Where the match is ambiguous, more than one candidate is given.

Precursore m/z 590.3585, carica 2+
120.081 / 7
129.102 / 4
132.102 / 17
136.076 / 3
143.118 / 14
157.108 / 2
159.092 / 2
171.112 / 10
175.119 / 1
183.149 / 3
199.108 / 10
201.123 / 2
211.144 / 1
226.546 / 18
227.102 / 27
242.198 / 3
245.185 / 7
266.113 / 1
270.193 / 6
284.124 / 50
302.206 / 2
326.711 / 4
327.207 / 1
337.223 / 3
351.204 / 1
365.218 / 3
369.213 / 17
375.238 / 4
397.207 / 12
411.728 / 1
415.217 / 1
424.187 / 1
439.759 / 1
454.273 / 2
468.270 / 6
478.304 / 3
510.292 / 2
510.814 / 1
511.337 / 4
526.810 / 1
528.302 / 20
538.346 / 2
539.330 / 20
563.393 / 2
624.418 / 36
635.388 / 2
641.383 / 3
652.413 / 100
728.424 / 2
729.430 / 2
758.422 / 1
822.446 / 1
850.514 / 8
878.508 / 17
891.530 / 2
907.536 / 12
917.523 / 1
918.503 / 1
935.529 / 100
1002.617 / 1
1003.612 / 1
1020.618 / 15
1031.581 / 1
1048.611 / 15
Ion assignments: 132.102 (y1) | 245.185 (y2) | 302.206 (y3) | 528.302 (y5) | 641.383 (y6) | 270.193 (b2) | 539.330 (b5) | 652.413 (b6) | 326.711 (b6++) | 375.238 (b7++) | 878.508 (b8) | 439.759 (b8++) | 935.529 (b9) | 468.270 (b9++) | 1048.611 (b10) | 510.292 (y5-H2O) | 635.388 (b6-NH3) | 917.523 (b9-H2O) | 918.503 (b9-NH3) | 1031.581 (b10-NH3) | 242.198 (a2) | 511.337 (a5) | 624.418 (a6) | 850.514 (a8) | 907.536 (a9) | 1020.618 (a10) | 143.118 (int GL-CO) | 171.112 (int GL) | 183.149 (int IP-CO) | 199.108 (int PT) | 211.144 (int IP) | 227.102 (int PE) | 266.113 (int PEG-H2O) | 284.124 (int PEG) | 397.207 (int LPEG)
Peptide: RIPTALPEGLL (0.99)
Modifications: none
Chemical formula: C54H94N14O15
Calculated monoisotopic mass: 1178.7023 Da
Error: +0.1 ppm
Matched intensity: 86%
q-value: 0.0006
Precursor neutral mass: 1178.702 Da

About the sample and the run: The biological source of the sample is Fervidobacterium pennivorans DSM 9078. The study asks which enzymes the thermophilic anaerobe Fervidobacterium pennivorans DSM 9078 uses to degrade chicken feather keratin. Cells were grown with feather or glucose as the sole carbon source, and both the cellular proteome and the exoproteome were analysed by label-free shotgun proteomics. Sample details: strain: DSM 9078; genome: CP003260. Protease for the digest: trypsin. Mass spectrometer: Orbitrap Exploris 480.